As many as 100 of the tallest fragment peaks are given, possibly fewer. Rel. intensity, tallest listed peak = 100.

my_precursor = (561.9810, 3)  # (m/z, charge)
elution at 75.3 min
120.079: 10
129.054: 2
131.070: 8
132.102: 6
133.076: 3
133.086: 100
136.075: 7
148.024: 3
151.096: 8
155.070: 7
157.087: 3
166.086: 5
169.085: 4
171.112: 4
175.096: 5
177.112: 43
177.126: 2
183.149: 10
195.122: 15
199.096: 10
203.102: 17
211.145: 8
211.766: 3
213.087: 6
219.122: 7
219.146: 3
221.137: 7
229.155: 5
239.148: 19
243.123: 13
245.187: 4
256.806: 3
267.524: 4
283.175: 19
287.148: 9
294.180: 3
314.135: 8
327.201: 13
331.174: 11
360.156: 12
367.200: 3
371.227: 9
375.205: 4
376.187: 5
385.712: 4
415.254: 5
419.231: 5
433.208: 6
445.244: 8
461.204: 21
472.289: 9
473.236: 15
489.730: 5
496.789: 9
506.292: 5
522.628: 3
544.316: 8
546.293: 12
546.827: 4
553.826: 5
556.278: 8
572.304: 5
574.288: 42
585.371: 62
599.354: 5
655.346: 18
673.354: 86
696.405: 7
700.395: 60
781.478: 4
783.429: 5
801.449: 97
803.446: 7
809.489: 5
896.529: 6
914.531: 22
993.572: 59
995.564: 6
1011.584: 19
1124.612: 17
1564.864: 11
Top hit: TPDFIVPLTDLRIPS
Chance of being right: 99%
Molecular formula: C78H126N18O23
Error: -1.9 ppm
Protein match: Apolipoprotein B-100 (APOB, P04114)
Protein positions: 2614-2628
Taxon: Homo sapiens
Precursor neutral mass: 1682.921 Da
Residues the ladder does not order: T1-D3, R12-I13, P14-S15
Explained peaks: 120.08 [imm F], 171.11 [a2], 183.15 [PL-CO internal], 203.10 [y2], 211.15 [PL internal], 213.09 [PD internal], 314.14 [b3], 360.16 [PDF internal], 376.19 [DFI internal], 433.21 [a4], 461.20 [b4], 472.29 [y4], 473.24 [PDFI internal], 506.29 [y9++], 546.29 [a5], 546.83 [y10-H2O++], 556.28 [b5-H2O], 572.30 [PDFIV internal], 574.29 [b5], 585.37 [y5], 655.35 [b6-H2O], 673.35 [b6], 696.41 [PLTDLR internal], 700.40 [y6], 783.43 [y7-H2O], 801.45 [y7], 896.53 [y8-H2O], 914.53 [y8], 993.57 [y9-H2O], 1011.58 [y9], 1564.86 [y14-H2O]

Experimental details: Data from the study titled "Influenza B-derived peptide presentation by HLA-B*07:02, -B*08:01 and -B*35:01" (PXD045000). Source organism: Homo sapiens. Sample details: strain: C1R.B*07:02; material: B-lymphoblastoid cells; genotype: transfected with HLA-B*07:02; treatment: uninfected; extract: HLA class I peptides immunopurified with W6/32 antibody; fraction: pool 7. Protease treatment was omitted before the peptides were measured. The mass spectrometer used for acquisition was Q Exactive.